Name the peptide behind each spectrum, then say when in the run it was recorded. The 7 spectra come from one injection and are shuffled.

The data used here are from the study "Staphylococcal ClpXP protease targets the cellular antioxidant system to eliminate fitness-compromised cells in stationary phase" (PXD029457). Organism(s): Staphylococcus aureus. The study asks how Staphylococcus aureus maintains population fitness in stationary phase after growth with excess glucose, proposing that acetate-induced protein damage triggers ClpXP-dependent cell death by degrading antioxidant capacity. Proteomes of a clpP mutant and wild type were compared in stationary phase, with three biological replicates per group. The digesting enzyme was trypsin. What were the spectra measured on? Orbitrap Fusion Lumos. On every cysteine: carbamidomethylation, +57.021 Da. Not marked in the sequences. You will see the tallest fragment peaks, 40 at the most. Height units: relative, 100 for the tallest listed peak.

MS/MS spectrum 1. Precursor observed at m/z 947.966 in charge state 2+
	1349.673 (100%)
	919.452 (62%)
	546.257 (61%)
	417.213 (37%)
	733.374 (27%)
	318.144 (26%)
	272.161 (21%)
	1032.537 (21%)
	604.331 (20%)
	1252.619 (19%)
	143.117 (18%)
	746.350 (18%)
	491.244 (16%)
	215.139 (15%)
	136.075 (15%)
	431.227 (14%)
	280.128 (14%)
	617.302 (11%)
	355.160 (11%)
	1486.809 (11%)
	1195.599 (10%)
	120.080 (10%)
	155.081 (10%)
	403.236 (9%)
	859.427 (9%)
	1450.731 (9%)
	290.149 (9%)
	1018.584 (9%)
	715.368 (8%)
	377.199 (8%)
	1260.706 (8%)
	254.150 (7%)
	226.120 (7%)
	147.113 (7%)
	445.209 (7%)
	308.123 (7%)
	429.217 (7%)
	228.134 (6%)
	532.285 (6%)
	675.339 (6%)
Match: (-17.03)-QYGITPGYIWEINTEK
How sure: 99%
Fragment ions:
ion	m/z
Y immonium	136.075
y1	147.113
internal PG	155.081
internal IT	215.139
internal IN	228.134
internal GIT-H2O	254.150
internal GIT	272.161
internal PGY	318.144
y3	377.199
a4	417.213
internal PGYI	431.227
b4	445.209
y4	491.244
b5	546.257
y5	604.331
y11++	675.339
y6-H2O	715.368
y6	733.374
internal PGYIWE	746.350
y7	919.452
y8	1032.537
y9	1195.599
y10	1252.619
y11	1349.673
y12	1450.731
Recorded at 125.9 min

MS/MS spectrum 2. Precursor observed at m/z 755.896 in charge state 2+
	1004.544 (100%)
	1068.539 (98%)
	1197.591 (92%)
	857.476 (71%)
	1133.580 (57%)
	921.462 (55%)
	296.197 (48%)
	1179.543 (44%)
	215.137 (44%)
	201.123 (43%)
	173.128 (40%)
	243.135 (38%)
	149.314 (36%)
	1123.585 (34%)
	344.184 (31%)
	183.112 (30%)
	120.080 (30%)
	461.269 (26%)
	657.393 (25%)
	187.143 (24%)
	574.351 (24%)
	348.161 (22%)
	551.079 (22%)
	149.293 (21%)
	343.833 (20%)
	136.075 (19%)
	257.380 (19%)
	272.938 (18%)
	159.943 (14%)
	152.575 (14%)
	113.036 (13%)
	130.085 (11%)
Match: VTLEFAEM(+15.99)LNSIK
How sure: 99%
Fragment ions:
ion	m/z
F immonium	120.080
y1-NH3	130.085
a2	173.128
b2-H2O	183.112
internal TL-CO	187.143
b2	201.123
internal TL	215.137
internal LE	243.135
b3-H2O	296.197
y4	461.269
y5	574.351
y6-CH4SO	657.393
y8	921.462
y9	1068.539
y10-CH4SO	1133.580
y10-H2O	1179.543
y10	1197.591
Recorded at 86.1 min

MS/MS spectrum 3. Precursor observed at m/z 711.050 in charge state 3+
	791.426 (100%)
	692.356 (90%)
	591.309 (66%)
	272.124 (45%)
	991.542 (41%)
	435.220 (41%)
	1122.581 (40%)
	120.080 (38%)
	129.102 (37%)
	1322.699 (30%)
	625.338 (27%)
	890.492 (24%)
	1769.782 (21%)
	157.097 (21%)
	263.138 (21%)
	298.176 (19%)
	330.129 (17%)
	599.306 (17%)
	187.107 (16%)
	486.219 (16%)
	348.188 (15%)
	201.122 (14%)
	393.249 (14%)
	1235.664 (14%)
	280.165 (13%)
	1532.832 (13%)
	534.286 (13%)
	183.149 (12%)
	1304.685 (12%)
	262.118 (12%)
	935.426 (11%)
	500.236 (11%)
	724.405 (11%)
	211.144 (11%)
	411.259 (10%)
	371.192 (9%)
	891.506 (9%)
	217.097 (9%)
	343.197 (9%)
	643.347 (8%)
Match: GVDVDIPLSIMTVVTGVSGSGK
How sure: 99%
Fragment ions:
ion	m/z
a2	129.102
b2	157.097
internal IP-CO	183.149
y2-NH3	187.107
internal LS	201.122
internal IP	211.144
b3	272.124
internal PLS-H2O	280.165
internal PLS	298.176
internal DVD	330.129
a4	343.197
y4	348.188
b4	371.192
internal IPLS	411.259
y5	435.220
b5	486.219
y6	534.286
y7	591.309
b6	599.306
internal PLSIMT	643.347
y8	692.356
y9	791.426
y10	890.492
y11	991.542
y12	1122.581
y13	1235.664
y14-H2O	1304.685
y14	1322.699
y16	1532.832
Recorded at 131.0 min

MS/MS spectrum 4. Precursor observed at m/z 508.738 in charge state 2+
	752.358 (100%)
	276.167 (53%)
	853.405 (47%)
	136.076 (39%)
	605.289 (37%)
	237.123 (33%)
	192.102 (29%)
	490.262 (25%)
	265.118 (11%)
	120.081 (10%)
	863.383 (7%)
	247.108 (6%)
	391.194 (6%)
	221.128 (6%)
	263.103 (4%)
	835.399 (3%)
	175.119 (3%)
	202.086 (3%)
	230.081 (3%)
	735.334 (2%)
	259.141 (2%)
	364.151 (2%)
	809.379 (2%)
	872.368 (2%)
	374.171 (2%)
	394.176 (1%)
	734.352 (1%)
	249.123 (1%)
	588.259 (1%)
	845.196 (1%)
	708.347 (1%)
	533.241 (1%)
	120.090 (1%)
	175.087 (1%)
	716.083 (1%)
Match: YTFDVDTR
How sure: 99%
Fragment ions:
ion	m/z
F immonium	120.081
Y immonium	136.076
y1	175.119
internal TF-CO	221.128
a2	237.123
b2-H2O	247.108
internal TF	249.123
y2-NH3	259.141
internal FD	263.103
b2	265.118
y2	276.167
internal TFD	364.151
y3-NH3	374.171
y3	391.194
b3-H2O	394.176
y4	490.262
y5-NH3	588.259
y5	605.289
y6-H2O	734.352
y6-NH3	735.334
y6	752.358
y7-H2O	835.399
y7	853.405
Recorded at 32.5 min

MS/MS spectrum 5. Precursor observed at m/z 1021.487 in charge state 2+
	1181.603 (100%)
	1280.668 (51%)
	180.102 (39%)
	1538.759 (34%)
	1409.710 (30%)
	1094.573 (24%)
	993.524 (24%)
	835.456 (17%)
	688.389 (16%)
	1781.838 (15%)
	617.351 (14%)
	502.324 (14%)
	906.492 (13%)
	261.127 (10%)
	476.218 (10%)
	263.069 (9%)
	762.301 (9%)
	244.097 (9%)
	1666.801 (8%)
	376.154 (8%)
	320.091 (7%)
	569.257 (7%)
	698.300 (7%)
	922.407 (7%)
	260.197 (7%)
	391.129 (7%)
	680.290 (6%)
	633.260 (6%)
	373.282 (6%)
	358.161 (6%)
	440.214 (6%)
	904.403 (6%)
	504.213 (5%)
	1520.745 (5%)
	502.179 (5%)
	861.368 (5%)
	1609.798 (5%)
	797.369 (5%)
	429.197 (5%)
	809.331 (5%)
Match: LM(+15.99)DGAEEVSTSAFADELIK
How sure: 99%
Fragment ions:
ion	m/z
y2	260.197
b2	261.127
internal M(+15.99)D	263.069
internal M(+15.99)DG	320.091
internal EEV	358.161
y3	373.282
b3	376.154
internal M(+15.99)DGA	391.129
internal AEEV	429.197
b5-CH4SO	440.214
a5	476.218
y4	502.324
b5	504.213
b6-CH4SO	569.257
y5	617.351
b6	633.260
y6	688.389
b7-CH4SO	698.300
b7	762.301
b8-CH4SO	797.369
y7	835.456
b8	861.368
y8	906.492
y9	993.524
y10	1094.573
y11	1181.603
y12	1280.668
y13	1409.710
y14-H2O	1520.745
y14	1538.759
y15	1609.798
y16	1666.801
y17	1781.838
Recorded at 99.1 min

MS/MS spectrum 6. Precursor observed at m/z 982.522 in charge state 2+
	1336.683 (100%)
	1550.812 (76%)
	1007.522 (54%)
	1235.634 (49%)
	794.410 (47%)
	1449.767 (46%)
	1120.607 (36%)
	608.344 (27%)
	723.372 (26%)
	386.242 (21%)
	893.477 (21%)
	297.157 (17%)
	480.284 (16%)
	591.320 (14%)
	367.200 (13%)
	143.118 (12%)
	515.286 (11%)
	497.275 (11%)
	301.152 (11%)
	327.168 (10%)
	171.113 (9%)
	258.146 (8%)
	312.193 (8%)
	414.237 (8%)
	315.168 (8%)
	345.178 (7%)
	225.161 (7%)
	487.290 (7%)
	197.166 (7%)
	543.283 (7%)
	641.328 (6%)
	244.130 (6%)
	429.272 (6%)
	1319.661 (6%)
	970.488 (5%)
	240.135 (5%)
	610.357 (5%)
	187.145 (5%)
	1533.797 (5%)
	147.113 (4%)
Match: GISGVTLTDINVADQLGYK
How sure: 99%
Fragment ions:
ion	m/z
a2	143.118
y1	147.113
b2	171.113
b3-H2O	240.135
internal SGV	244.130
b3	258.146
b4-H2O	297.157
b4	315.168
internal SGVT	345.178
y3	367.200
a5	386.242
b5	414.237
y4	480.284
a6	487.290
b6-H2O	497.275
b6	515.286
y5-NH3	591.320
y5	608.344
b7-H2O	610.357
y6	723.372
y7	794.410
y8	893.477
y9	1007.522
y10	1120.607
y11	1235.634
y12-NH3	1319.661
y12	1336.683
y13	1449.767
y14-NH3	1533.797
y14	1550.812
Recorded at 109.0 min

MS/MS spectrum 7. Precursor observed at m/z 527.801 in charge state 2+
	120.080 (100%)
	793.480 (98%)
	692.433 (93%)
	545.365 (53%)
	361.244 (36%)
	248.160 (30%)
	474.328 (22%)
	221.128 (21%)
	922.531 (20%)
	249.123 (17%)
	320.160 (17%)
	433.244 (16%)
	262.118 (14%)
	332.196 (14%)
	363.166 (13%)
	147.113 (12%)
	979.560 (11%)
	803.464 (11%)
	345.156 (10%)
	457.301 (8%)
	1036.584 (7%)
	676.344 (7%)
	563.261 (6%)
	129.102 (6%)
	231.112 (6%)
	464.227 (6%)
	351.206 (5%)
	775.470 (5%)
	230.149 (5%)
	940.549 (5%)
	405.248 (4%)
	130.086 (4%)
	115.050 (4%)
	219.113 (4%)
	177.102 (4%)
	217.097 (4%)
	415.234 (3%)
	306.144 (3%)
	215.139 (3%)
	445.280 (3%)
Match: GGFTFAILTK
How sure: 99%
Fragment ions:
ion	m/z
b2	115.050
F immonium	120.080
y1-H2O	129.102
y1-NH3	130.086
y1	147.113
internal LT	215.139
internal FA	219.113
internal FT-CO	221.128
y2-H2O	230.149
internal FT-H2O	231.112
y2	248.160
internal FT	249.123
b3	262.118
internal GFT	306.144
internal TFA	320.160
internal FAI	332.196
b4-H2O	345.156
y3	361.244
b4	363.166
internal TFAI	433.244
internal FAIL	445.280
y4-NH3	457.301
y4	474.328
y5	545.365
b6-H2O	563.261
b7-H2O	676.344
y6	692.433
y7-H2O	775.470
y7	793.480
y8-H2O	922.531
y8	940.549
y9-H2O	979.560
Recorded at 86.6 min